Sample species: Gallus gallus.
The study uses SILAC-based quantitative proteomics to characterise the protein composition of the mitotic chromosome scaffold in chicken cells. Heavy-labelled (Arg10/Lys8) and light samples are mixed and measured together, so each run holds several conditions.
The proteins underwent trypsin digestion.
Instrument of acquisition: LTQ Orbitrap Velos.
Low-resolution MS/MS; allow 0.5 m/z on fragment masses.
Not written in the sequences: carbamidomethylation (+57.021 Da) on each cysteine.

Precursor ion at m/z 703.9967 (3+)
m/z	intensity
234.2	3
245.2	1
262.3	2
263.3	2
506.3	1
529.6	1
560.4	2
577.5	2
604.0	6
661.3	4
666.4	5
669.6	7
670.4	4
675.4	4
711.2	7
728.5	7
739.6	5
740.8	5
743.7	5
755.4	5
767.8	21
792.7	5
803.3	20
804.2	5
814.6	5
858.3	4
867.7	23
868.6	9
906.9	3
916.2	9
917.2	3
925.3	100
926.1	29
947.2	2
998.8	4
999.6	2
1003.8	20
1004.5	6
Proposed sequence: NFDEALVDYFSEEFRTK - 0.99
Mods: none
Precursor error: -0.4 ppm
Intensity explained: 57%
Backbone bonds with an ion: 8 of 16
Order not shown by the fragments: Y9-K17
Interpreted peaks: 604.0: y9++ | 661.3: y10++ | 711.2: y11++ | 767.8: y12++ | 803.3: y13++ | 867.7: y14++ | 925.3: y15++ | 998.8: y16++ | 262.3: b2 | 234.2: a2 | 916.2: y15-H2O++ or y15-NH3++